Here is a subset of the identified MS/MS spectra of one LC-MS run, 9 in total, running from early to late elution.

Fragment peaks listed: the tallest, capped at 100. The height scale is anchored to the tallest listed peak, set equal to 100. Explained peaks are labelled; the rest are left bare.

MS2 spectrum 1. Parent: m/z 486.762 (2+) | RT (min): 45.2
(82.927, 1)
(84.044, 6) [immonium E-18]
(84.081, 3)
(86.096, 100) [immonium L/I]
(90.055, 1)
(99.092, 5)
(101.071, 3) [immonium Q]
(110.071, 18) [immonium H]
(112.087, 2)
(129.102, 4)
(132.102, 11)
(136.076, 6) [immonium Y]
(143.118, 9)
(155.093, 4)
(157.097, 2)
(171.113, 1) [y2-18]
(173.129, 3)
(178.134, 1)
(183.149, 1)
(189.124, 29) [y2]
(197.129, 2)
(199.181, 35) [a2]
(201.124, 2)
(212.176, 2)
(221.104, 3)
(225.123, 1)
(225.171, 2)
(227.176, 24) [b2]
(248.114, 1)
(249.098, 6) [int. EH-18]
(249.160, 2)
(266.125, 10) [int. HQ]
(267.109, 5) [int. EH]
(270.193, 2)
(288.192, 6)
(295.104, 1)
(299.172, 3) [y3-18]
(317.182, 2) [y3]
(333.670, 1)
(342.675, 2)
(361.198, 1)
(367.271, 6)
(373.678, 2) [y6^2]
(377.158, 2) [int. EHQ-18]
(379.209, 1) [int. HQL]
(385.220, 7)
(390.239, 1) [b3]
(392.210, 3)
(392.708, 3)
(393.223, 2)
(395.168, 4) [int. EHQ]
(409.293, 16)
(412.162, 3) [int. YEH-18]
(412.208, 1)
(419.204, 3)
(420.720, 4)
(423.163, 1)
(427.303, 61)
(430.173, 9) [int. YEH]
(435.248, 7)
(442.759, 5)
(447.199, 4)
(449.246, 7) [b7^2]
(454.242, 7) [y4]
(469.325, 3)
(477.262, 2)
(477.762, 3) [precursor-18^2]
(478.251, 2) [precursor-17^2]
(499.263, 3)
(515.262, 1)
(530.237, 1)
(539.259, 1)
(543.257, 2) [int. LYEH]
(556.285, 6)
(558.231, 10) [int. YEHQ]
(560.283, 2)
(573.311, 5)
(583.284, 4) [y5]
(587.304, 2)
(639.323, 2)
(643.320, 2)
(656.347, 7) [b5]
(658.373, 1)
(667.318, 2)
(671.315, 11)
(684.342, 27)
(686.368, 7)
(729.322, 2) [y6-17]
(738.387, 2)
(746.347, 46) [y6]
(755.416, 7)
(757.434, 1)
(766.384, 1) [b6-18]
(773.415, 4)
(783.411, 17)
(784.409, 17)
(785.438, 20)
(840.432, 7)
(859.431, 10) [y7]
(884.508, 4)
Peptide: ILYEHQLG
P(correct): 99%
Modifications: none
Residues the ladder does not order: none
Further peaks fit a co-eluting peptide: RLDNGQVGL, charge 2, m/z 486.27; its peaks: 132.102 y1, 270.193 b2, 288.192 y3, 385.220 b3, 499.263 b4, 556.285 b5, 684.342 b6, 783.411 b7, 840.432 b8

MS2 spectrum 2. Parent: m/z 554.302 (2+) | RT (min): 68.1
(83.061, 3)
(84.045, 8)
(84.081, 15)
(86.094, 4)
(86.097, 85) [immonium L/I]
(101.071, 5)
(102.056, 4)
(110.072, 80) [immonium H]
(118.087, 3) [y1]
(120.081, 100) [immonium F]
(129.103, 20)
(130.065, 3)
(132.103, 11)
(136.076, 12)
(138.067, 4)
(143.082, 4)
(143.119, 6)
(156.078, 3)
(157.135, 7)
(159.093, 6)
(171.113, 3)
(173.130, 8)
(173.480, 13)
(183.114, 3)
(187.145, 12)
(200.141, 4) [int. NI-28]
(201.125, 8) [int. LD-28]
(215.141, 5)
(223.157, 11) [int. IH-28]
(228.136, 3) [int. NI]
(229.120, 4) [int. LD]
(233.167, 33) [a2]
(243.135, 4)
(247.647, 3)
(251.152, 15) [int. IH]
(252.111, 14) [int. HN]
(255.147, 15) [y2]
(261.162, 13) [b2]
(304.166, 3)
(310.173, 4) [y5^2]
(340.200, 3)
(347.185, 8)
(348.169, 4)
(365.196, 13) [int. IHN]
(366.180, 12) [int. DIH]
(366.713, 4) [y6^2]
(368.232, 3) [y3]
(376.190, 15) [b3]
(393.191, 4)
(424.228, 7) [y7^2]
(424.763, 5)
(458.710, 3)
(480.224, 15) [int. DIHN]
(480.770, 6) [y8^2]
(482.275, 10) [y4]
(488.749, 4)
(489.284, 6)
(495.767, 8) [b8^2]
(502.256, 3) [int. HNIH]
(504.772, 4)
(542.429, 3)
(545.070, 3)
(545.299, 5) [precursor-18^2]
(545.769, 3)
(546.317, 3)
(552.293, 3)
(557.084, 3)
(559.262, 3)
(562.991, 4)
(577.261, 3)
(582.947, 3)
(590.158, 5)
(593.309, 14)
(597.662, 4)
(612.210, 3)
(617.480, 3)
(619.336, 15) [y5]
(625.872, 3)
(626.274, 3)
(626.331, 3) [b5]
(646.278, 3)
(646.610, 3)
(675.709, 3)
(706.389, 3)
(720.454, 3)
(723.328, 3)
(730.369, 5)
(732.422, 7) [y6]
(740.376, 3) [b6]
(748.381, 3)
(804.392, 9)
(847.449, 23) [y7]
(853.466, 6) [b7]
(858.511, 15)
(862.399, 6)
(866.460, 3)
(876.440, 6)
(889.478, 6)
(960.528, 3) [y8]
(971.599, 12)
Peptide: FLDIHNIHV
P(correct): 99%
Modifications: none
Residues the ladder does not order: none

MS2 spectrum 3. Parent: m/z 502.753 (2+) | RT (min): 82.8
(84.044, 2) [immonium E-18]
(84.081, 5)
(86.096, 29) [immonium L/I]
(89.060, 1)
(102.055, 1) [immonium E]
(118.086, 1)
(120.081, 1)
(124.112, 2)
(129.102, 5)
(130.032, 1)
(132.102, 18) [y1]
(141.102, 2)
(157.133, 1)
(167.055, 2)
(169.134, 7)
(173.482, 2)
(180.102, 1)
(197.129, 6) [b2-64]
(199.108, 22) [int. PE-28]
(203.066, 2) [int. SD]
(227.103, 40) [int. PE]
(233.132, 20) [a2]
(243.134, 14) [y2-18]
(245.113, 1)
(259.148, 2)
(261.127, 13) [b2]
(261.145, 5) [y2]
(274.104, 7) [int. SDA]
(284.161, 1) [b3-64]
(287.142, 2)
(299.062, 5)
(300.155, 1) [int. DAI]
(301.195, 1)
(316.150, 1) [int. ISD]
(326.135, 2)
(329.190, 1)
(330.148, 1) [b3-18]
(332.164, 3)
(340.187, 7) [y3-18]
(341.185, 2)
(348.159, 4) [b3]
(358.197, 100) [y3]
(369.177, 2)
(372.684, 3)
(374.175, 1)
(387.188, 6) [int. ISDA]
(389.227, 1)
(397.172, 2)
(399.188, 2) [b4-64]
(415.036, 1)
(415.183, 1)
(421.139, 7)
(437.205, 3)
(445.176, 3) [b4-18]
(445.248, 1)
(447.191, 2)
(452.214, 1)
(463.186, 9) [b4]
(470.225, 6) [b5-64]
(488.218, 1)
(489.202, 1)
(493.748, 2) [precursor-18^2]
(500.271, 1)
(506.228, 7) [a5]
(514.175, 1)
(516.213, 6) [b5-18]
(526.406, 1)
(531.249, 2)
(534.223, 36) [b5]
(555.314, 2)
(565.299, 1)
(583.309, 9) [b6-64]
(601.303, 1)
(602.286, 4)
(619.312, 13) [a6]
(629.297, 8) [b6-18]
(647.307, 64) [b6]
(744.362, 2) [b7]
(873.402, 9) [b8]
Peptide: M(+15.99)ISDAIPEL
P(correct): 99%
Modifications: oxidation on M1
Residues the ladder does not order: M1-I2

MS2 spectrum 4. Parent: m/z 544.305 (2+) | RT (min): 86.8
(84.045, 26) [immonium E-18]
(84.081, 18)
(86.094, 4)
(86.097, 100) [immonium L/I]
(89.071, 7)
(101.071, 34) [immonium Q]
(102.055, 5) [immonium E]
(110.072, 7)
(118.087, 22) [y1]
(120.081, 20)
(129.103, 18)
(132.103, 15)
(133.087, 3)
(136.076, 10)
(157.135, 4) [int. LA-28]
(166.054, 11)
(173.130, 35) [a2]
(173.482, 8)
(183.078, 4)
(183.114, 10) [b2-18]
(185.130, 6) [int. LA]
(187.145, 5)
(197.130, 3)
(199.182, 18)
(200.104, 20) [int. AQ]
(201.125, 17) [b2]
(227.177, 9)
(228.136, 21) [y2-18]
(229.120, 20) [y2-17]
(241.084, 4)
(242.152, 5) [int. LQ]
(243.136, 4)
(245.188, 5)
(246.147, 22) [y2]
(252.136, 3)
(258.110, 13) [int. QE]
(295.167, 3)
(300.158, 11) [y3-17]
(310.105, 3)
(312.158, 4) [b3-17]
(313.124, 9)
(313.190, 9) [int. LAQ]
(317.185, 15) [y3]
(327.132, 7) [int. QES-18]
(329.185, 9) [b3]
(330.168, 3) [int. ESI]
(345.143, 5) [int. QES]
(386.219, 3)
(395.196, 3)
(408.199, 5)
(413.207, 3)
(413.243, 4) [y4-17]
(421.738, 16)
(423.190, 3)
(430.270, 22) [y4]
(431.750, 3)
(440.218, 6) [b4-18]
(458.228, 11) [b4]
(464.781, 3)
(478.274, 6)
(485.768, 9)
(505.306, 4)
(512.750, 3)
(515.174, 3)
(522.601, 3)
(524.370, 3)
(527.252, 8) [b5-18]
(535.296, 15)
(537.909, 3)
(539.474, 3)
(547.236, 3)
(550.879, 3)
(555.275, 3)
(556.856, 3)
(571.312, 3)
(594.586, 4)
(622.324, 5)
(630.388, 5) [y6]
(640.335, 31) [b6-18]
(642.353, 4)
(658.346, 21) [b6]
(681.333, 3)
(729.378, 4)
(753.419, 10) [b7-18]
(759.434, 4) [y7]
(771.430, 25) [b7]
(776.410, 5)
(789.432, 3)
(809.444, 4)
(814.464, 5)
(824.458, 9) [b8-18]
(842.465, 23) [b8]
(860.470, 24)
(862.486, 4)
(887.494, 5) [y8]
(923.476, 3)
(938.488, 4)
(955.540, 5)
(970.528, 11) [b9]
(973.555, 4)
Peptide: SLQESILAQV
P(correct): 99%
Modifications: none
Residues the ladder does not order: S1-L2, S5-I6
Further peaks fit a co-eluting peptide: LLADRSWLL, charge 2, m/z 543.82; its peaks: 132.103 y1, 227.177 b2, 245.188 y2, 789.432 y6, 860.470 y7, 955.540 b8, 973.555 y8

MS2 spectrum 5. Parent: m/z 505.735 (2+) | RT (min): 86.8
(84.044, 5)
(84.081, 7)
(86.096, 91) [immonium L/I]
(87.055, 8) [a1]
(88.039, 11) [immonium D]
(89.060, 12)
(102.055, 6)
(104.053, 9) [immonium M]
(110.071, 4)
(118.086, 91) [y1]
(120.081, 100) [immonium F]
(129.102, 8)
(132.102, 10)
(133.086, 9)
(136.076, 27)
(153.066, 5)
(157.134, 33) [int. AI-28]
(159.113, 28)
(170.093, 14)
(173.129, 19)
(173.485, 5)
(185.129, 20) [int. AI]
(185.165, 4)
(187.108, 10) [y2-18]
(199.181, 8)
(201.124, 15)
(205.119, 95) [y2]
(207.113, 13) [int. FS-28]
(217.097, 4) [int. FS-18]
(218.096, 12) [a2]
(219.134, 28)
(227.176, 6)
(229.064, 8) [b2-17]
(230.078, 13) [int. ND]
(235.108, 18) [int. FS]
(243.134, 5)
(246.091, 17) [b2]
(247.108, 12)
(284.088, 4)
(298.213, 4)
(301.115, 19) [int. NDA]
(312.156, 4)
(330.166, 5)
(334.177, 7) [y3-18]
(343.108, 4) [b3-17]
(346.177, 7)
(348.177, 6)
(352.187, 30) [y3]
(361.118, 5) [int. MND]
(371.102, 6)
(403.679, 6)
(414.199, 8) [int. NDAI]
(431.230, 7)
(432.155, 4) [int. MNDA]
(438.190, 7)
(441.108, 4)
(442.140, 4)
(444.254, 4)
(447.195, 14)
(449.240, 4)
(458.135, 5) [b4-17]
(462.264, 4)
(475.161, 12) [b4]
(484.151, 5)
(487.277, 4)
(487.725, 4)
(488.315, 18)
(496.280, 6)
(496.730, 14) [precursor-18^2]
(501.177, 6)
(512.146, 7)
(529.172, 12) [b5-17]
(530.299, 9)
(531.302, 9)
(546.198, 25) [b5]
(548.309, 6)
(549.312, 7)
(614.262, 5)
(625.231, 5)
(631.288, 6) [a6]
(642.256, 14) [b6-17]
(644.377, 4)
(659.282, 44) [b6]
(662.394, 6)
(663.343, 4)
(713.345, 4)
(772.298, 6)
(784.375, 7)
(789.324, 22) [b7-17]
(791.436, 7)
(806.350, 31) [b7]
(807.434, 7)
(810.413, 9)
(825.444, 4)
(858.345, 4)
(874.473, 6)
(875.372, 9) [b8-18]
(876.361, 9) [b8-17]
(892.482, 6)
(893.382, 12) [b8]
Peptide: NMNDAIFSV
P(correct): 99%
Modifications: none
Residues the ladder does not order: N1-M2, N3-D4

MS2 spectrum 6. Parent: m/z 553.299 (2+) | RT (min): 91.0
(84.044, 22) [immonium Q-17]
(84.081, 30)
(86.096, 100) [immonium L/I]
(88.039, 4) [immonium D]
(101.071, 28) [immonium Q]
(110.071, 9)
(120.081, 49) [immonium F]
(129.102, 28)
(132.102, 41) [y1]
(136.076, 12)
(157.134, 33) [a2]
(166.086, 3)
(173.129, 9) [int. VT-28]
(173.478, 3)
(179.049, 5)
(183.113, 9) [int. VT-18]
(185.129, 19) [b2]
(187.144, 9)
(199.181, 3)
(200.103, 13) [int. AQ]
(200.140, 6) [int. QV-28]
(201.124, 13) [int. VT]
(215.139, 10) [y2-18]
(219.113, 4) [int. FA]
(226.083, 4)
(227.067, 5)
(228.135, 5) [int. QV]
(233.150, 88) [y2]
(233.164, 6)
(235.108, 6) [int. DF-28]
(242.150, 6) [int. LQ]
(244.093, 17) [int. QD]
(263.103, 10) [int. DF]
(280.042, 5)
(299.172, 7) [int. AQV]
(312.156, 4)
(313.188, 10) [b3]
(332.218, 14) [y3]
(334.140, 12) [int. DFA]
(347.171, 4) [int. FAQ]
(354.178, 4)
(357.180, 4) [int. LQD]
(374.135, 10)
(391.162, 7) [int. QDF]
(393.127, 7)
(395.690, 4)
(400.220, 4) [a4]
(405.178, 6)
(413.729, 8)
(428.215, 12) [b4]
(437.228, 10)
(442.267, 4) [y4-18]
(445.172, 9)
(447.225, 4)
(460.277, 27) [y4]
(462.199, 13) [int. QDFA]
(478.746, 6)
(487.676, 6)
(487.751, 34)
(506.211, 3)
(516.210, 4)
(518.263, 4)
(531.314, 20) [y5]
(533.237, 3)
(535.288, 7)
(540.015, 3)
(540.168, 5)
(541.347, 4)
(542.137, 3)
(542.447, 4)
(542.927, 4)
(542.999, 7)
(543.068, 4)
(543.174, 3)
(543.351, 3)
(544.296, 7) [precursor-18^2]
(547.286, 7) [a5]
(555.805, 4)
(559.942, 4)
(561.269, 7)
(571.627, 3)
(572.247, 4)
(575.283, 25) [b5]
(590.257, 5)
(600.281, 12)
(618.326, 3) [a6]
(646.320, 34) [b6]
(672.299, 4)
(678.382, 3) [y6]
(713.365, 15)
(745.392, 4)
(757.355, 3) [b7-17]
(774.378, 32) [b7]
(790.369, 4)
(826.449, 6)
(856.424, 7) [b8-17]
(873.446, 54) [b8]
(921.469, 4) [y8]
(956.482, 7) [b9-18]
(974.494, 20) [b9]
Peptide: ALQDFAQVTL
P(correct): 99%
Modifications: none
Residues the ladder does not order: A1-L2

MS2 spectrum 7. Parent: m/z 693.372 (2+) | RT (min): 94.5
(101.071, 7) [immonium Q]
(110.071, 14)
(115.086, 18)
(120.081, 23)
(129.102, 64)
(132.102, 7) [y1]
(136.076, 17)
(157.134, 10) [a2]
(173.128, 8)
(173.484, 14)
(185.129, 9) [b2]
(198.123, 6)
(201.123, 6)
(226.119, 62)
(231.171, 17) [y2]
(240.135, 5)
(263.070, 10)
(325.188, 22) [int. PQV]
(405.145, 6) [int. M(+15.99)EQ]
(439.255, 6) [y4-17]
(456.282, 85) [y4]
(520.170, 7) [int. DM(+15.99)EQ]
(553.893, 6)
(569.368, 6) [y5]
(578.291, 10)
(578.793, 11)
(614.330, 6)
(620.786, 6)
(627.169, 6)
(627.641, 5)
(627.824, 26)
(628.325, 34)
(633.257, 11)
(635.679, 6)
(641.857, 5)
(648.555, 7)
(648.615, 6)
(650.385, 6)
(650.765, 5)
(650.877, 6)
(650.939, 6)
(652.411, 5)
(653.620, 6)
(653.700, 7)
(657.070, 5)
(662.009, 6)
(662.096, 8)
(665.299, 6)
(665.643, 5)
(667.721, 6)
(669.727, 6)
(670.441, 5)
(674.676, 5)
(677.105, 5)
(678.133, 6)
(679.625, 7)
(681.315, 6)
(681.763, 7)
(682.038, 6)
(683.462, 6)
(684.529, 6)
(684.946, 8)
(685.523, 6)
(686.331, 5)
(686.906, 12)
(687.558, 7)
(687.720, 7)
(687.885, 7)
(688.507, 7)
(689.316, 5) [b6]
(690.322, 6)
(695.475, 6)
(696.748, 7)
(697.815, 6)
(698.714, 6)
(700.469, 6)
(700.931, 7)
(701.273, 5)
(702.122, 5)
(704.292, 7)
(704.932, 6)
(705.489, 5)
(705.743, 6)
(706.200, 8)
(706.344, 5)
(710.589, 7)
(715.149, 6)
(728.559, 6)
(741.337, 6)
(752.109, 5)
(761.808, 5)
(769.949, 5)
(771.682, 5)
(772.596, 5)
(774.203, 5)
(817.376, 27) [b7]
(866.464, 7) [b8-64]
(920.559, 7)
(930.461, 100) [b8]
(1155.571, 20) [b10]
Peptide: ALIDM(+15.99)EQIPQVL
P(correct): 99%
Modifications: oxidation on M5
Residues the ladder does not order: A1-L2, I3-E6, P9-Q10

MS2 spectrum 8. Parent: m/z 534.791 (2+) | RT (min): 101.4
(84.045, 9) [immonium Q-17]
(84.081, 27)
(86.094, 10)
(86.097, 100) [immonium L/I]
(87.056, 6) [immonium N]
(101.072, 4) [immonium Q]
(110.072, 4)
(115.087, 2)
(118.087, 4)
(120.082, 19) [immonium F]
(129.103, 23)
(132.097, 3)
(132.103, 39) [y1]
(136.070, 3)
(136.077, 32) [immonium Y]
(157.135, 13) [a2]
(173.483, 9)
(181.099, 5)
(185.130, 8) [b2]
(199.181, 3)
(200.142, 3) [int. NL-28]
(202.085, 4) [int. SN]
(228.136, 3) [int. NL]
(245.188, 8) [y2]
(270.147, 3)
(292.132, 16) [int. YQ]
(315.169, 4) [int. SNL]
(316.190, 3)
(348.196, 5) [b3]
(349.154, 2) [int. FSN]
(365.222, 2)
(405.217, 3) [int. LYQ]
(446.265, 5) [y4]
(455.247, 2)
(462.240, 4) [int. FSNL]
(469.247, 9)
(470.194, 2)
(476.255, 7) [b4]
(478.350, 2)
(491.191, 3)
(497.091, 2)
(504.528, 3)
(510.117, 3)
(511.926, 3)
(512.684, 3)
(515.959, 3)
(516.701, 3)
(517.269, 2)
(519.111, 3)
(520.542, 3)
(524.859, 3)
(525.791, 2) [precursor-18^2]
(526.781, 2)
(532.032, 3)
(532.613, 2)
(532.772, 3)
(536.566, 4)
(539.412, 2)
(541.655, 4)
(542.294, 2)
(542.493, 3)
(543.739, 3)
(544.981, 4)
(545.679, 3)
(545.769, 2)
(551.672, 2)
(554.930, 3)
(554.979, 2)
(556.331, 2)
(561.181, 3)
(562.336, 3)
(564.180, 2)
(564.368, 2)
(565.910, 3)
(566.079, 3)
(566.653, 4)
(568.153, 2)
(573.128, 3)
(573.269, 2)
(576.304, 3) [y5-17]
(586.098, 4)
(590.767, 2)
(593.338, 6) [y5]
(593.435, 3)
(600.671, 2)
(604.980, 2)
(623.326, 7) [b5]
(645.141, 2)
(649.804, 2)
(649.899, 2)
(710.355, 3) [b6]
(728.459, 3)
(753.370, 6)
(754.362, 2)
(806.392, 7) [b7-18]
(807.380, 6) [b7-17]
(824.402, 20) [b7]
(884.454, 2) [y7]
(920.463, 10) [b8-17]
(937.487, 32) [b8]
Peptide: ALYQFSNLL
P(correct): 99%
Modifications: none
Residues the ladder does not order: A1-L2

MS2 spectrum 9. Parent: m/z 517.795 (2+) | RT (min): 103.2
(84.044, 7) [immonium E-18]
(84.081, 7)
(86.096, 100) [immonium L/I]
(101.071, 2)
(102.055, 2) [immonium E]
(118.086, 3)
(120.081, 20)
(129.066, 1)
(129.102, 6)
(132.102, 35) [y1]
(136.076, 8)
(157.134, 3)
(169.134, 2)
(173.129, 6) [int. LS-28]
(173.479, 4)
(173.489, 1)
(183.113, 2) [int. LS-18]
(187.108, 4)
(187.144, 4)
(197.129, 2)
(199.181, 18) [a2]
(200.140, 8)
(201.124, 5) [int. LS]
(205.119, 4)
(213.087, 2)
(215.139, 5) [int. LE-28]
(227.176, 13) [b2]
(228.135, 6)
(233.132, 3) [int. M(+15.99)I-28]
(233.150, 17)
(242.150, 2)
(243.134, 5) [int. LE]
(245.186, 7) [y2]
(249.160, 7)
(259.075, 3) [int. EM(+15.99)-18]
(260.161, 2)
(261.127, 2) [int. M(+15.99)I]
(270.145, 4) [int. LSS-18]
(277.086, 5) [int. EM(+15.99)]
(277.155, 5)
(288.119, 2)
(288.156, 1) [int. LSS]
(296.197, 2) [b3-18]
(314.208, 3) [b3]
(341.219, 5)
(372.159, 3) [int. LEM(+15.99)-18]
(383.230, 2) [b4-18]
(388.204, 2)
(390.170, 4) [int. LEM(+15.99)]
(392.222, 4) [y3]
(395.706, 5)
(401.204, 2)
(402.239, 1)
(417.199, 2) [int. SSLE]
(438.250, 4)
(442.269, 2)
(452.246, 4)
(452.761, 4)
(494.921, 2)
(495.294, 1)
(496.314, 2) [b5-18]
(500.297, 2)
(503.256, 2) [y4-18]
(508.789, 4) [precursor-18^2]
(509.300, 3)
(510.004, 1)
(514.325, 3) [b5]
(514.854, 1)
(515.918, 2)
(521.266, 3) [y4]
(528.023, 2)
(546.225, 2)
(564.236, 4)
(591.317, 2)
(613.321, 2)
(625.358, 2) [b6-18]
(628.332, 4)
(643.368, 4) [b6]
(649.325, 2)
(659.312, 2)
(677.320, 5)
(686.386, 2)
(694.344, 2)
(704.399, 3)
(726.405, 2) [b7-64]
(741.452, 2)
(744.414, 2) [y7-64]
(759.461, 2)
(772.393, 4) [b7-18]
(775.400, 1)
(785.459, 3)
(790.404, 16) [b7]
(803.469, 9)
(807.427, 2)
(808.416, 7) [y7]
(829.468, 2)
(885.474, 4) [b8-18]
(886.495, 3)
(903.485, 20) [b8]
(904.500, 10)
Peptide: LLSSLEM(+15.99)IL
P(correct): 99%
Modifications: oxidation on M7
Residues the ladder does not order: S4-L5
Further peaks fit a co-eluting peptide: NLLTADFQL, charge 2, m/z 517.78; its peaks: 228.135 b2, 260.161 y2, 341.219 b3, 442.269 b4, 628.332 b6, 694.344 y6, 775.400 b7, 807.427 y7

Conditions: Derived from Homo sapiens. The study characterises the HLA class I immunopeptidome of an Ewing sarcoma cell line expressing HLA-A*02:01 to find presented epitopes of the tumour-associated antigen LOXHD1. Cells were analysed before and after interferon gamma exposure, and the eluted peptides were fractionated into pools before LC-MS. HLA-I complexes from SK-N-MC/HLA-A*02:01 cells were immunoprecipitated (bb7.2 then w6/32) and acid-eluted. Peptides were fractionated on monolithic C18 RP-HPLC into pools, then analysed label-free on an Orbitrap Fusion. Conditions of this sample: run type: fraction series; strain: SK-N-MC expressing HLA-A*02:01; material: cells; health: Ewing sarcoma; treatment: interferon gamma; dose: 100 IU/mL; time: 24 h; extract: HLA class I peptides (bb7.2 immunoprecipitation); fraction: 5. Protease treatment was omitted before the peptides were measured. Data were collected with HCD fragmentation on Orbitrap Fusion.